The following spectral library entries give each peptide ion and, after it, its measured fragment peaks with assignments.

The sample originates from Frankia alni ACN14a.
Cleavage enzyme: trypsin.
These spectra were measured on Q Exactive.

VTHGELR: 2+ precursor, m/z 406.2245
70.07 1
72.08 19 V immonium
74.06 1 T immonium
110.07 40 H immonium
128.11 9
138.07 1
138.09 2
155.12 1
158.09 1 y1-NH3
166.06 3
167.09 1 HG-CO internal
173.13 16 a2
175.12 11 y1
195.09 7 HG internal
201.12 6 b2
211.12 1 TH-CO internal
215.95 1
221.10 1 TH-H2O internal
222.09 3
223.06 1
237.14 1
239.11 12 TH internal
271.18 3 y2-NH3
288.20 22 y2
294.16 1
302.16 3
306.17 100 y5²⁺
311.16 3
317.16 3
320.17 3 b3-H2O
324.13 4 HGE internal
330.17 7
334.68 1
338.18 1 b3
339.17 4
339.67 4
347.69 6 y6-H2O²⁺
356.69 31 y6²⁺
417.24 3 y3
437.21 1 HGEL internal
474.27 50 y4
611.33 18 y5
712.37 2 y6
Posterior probability: 99%

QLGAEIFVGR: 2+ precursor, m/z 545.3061
83.06 5
84.05 7 E-H2O immonium
86.10 39 L/I immonium
101.07 13 a1
102.06 3 E immonium
110.07 6
120.08 8 F immonium
129.07 14 GA internal
129.10 5 VG-CO internal
136.08 24
141.07 4
157.10 3 VG internal
158.09 3 y1-NH3
169.13 5
171.11 3 LG internal
175.12 19 y1
185.16 18
196.14 52
197.13 38
201.09 7 AE internal
213.16 6
214.16 48 a2
215.11 4 y2-NH3
215.14 3
219.15 3
224.14 20 b2-H2O
225.12 16 b2-NH3
232.14 22 y2
233.09 3
242.15 13 b2
251.10 3
254.15 6
258.11 15 GAE internal
261.16 2 IF internal
272.17 3
279.10 4
281.16 5 b3-H2O
282.14 15 b3-NH3
299.17 4 b3
314.18 5
325.19 19
331.21 16 y3
332.21 2
352.20 5 b4-H2O
353.18 19 b4-NH3
357.24 3
371.19 4 LGAE internal
409.23 8
420.21 3
461.25 4 y4-NH3
478.28 52 y4
481.24 6 b5-H2O
482.23 10 b5-NH3
527.29 6
536.30 60 p-H2O²⁺
591.36 47 y5
702.40 7 y6-H2O
720.40 33 y6
791.44 11 y7
799.42 3
830.46 2 y8-H2O
839.41 6
848.46 100 y8
961.55 7 y9
Posterior probability: 99%

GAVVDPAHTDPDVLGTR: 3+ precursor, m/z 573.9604
120.08 8
129.07 10 b2
129.10 100
141.10 7
143.12 9
155.12 9
171.15 20
175.12 39 y1
183.11 20
183.15 12
186.12 14
228.13 36 b3
235.12 11
276.13 7
297.16 8
306.16 9 PAH internal
324.66 37
333.19 8 y3
345.69 7
377.18 7
446.27 7 y4
466.75 29
496.26 9
522.23 17 PAHTD internal
536.84 8
545.34 18 y5
546.78 16 y10-H2O²⁺
547.27 8 y10-NH3²⁺
551.25 20
555.78 32 y10²⁺
591.30 7 y11²⁺
593.31 18
603.32 8
604.34 17
630.82 17 y12-H2O²⁺
639.83 50 y12²⁺
648.31 94
686.40 8
688.35 8
688.85 9
690.37 16
697.33 18 y13²⁺
702.40 11
703.41 15
719.35 41
745.91 7
746.87 17 y14²⁺
757.42 70 y7
774.45 17
796.42 8 y15²⁺
815.48 9
816.48 10
847.44 22
872.44 17 y8
873.52 18
907.98 7
916.41 18
917.42 11
946.51 7
973.50 31 y9
1017.55 13
1029.48 8
1110.56 10 y10
1116.62 7
Posterior probability: 99%

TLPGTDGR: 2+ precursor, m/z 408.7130
70.07 38 P immonium
72.08 48
74.06 3 a1
84.05 1
84.08 5
86.10 19 L/I immonium
101.07 7
110.07 3
112.09 4 R-NH3 immonium
120.08 1
127.09 3 PG-CO internal
129.10 13
130.09 3
136.08 1
143.12 67
147.11 6
155.08 7 PG internal
157.10 2
157.13 3
158.09 3 y1-NH3
159.08 2 GT internal
159.11 4
169.13 1
171.11 43
171.15 4
175.12 22 y1
185.13 1
187.11 6
187.14 100 a2
215.14 17 b2
215.88 1
218.15 7
225.16 2
232.11 2
232.14 32 y2
232.17 1
240.13 2
258.14 1
270.18 2
272.14 6
272.17 1
289.16 2
292.64 13 y6-H2O²⁺
298.68 4
301.65 94 y6²⁺
302.65 1
347.17 1 y3
351.22 1
371.15 5 PGTD internal
388.23 6
442.27 3
448.21 7 y4
459.27 13
487.22 2 y5-H2O
505.24 34 y5
513.32 4
523.30 3
529.28 1
546.30 40
585.27 1 y6-NH3
596.35 1
599.31 5
602.29 47 y6
645.37 24
Posterior probability: 99%